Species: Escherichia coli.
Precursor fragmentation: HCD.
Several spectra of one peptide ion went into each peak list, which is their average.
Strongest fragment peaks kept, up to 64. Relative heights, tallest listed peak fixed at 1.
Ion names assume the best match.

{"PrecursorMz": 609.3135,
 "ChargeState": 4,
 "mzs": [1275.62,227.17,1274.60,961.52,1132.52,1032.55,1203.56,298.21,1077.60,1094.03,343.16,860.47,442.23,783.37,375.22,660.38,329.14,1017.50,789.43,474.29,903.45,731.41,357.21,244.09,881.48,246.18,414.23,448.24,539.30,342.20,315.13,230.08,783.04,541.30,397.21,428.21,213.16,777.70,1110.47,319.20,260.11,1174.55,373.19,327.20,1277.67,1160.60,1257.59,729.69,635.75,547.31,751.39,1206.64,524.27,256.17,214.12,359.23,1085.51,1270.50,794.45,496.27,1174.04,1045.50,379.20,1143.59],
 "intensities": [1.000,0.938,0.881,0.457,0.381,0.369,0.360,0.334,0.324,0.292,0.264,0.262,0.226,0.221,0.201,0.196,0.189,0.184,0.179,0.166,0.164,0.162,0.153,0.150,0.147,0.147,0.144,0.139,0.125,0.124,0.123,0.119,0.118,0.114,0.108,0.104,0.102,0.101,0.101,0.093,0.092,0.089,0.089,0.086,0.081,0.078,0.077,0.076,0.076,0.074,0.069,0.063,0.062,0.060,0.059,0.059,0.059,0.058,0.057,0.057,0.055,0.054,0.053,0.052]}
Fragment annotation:
246.18 → y2 +VK
375.22 → y3 +E
474.29 → y4 +V
660.38 → y5 +W
731.41 → y6 +A
903.45 → y8 +GD
1017.50 → y9 +N
1132.52 → y10 +D
1203.56 → y11 +A
1274.60 → y12 +A
357.21 → y3-H2O
1257.59 → y12-NH3
397.21 → b4-H2O
244.09 → internal GDA
256.17 → internal IAA
298.21 → internal IIA
1275.62 → y12 isotope
Candidate: DVSIM[+15.9949]PFKIIAADNGDAWVEVK
ID confidence: high
Monoisotopic mass: 2433.2250 Da; Bonds covered: 10 of 21; Protein match: Chaperone protein DnaK (dnaK, P0A6Y8); Position in protein: 85-106